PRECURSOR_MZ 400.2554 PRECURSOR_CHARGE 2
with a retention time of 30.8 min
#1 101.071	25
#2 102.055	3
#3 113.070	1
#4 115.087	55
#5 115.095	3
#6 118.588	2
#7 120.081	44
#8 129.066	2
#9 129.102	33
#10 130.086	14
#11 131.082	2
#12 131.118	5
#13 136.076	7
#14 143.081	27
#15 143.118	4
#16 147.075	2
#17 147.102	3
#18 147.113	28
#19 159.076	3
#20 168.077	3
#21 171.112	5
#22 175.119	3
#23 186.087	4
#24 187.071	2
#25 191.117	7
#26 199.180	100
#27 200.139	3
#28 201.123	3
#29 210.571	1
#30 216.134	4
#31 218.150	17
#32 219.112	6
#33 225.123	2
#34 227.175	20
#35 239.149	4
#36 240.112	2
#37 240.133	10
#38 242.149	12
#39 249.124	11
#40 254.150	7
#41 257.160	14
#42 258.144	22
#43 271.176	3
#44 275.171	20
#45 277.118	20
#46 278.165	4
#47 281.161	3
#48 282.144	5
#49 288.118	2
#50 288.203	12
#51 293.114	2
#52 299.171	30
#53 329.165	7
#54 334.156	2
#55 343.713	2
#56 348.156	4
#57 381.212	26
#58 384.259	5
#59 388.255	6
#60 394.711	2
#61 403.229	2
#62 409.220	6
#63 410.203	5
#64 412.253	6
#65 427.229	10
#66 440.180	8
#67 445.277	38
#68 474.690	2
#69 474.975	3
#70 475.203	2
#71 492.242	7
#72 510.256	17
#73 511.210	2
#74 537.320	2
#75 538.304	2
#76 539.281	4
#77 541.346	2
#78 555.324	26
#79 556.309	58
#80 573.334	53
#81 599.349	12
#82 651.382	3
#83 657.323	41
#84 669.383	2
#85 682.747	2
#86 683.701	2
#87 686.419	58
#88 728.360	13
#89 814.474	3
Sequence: ILQGIQK
Confidence: 99%
Modifications: none
Elemental formula: C36H66N10O10
Calculated monoisotopic mass: 798.4963 Da
Error: -0.1 ppm
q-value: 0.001
Taxon: Marchantia polymorpha
Peak labels:
ion	m/z
a2	199.180
y5-NH3	556.309
y6	686.419
y5	573.334
y4	445.277
y1-H2O	129.102
int(LQG)	299.171
y1	147.113
Imm-Q	101.071
y2-NH3	258.144
y2	275.171
b2	227.175
y2-H2O	257.160
y1-NH3	130.086
int(QGIQ)	427.229
y3	388.255
b4	412.253
a4	384.259
y6++	343.713

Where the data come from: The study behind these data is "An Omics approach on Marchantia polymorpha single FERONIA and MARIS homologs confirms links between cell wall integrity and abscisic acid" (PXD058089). Sampled organism(s): Marchantia polymorpha. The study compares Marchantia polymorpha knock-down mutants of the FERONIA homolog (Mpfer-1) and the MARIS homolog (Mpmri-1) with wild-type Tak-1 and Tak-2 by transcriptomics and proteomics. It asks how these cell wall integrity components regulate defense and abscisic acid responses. Conditions of this sample: run type: fraction series; material: thallus with rhizoids; pooled conditions: Tak-1, Tak-2, Mpfer-1, Mpmri-1; extract: strong cation exchange fractionation; fraction: SCX fraction 7. Cleaved with trypsin. Acquisition details: instrument Q Exactive Plus, fragmentation HCD.